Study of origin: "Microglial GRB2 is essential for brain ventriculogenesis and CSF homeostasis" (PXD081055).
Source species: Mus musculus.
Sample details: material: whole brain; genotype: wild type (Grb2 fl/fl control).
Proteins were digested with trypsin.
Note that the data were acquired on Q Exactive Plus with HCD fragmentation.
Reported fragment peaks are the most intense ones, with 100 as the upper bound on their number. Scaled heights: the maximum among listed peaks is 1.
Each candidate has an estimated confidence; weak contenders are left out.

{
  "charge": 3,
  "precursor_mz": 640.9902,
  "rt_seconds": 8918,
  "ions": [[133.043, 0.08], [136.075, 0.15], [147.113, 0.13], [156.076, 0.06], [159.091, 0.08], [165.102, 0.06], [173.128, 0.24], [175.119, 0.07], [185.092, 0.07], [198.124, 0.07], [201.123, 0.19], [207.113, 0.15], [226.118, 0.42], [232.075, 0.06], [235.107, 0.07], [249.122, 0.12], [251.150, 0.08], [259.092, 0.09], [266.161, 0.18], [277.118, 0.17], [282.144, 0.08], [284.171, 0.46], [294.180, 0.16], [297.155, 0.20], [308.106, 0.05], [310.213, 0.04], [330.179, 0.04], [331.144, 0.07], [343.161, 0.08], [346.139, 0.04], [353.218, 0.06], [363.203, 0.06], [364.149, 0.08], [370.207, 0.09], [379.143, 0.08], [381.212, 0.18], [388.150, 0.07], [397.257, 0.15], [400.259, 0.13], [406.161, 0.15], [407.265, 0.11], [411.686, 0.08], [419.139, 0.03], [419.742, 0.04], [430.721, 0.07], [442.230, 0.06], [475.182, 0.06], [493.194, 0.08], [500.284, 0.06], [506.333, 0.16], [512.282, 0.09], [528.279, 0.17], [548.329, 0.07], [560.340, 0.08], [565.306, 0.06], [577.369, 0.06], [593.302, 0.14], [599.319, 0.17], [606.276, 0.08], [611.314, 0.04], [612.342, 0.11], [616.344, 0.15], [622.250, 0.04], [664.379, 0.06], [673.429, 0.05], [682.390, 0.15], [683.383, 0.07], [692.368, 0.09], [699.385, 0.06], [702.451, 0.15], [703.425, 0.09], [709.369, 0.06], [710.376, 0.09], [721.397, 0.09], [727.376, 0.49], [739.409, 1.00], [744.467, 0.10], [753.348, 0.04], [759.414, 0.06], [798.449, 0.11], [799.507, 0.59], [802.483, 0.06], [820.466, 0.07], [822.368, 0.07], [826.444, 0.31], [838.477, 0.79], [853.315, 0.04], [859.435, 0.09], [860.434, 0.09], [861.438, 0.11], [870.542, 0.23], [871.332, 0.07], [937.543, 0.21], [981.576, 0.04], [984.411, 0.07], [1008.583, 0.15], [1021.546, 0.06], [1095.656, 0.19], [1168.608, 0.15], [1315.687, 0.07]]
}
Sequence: ISFEEFC[Carbamidomethyl]AVVGGLDIHK
Confidence: 99%
Modified residues: carbamidomethylation on C7
Theoretical neutral mass: 1919.9451 Da
Precursor mass error: +1.9 ppm
Matched intensity: 40%
Bond coverage: 12 of 16
Protein: Calcineurin subunit B type 1 (Ppp3r1, Q63810)
Residues: 148-164
Neutral mass: 1919.949 Da
Fragment matches:
  147.113 y1
  284.171 y2
  397.257 y3
  512.282 y4
  682.390 y6
  739.409 y7
  370.207 y7^2
  838.477 y8
  419.742 y8^2
  937.543 y9
  1008.583 y10
  1168.608 y11
  1315.687 y12
  201.123 b2
  606.276 b5
  753.348 b6
  984.411 b8
  266.161 y2-H2O
  664.379 y6-H2O
  721.397 y7-H2O
  820.466 y8-H2O
  330.179 b3-H2O
  173.128 a2
  331.144 internal C[Carbamidomethyl]AV
  343.161 internal GGLD
  346.139 internal SFE-H2O
  364.149 internal SFE
  379.143 internal FC[Carbamidomethyl]A
  388.150 internal FEE-H2O
  406.161 internal FEE
  493.194 internal SFEE
  133.043 imm. C(cam)